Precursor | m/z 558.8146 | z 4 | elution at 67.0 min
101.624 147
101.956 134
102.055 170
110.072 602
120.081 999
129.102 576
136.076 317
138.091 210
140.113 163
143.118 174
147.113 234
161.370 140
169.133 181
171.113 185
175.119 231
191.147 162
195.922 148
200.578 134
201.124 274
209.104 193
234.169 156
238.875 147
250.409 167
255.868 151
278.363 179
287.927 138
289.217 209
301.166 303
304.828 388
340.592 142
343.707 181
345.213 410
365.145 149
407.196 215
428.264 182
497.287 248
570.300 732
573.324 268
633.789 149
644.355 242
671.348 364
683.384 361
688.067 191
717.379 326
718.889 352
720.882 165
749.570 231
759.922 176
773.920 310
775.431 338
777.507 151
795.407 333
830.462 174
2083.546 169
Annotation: 147.113 -> y(1) +K, 345.213 -> y(3) +PT, 573.324 -> y(5) +VE, 343.707 -> y(6)(2+) +I, 718.889 -> y(13)(2+), 775.431 -> y(14)(2+) +L, 570.300 -> b(5), 683.384 -> b(6) +L, 717.379 -> b(13)(2+), 773.920 -> b(14)(2+) +L, 830.462 -> b(15)(2+) +I, 129.102 -> y(1)-18, 102.055 -> imm. E, 110.072 -> imm. H
Proposed sequence: RGLENLLSQHIDGLIVEPTK
Reliability: 0.90
Close rivals: none
Mods: none | Intensity explained: 37% | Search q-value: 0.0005 | From protein: Arabinose metabolism transcriptional repressor (araR, P96711) | Residues: 126-145 | Protein's organism: Bacillus subtilis | Neutral mass: 2231.229 Da | Stretches of unproven order: R1-N5, S8-G13, V16-E17, P18-T19

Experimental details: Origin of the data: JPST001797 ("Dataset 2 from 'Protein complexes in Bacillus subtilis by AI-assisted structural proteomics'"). Taxonomy: Bacillus subtilis subsp. subtilis str. 168. Whole-cell crosslinking mass spectrometry maps protein-protein interactions in Bacillus subtilis. Cells were crosslinked in suspension with the cleavable crosslinker DSSO, lysed, and this dataset covers the cell debris (insoluble) proteome, digested, enriched and fractionated by strong cation exchange and peptide size exclusion chromatography. Interactions were used to validate AlphaFold-Multimer structural models. The sample: strain: 168; material: cell debris (insoluble fraction); treatment: in-cell crosslinking with DSSO; fraction: SCX 14. Enzyme: trypsin. Spectra were acquired on Q Exactive HF.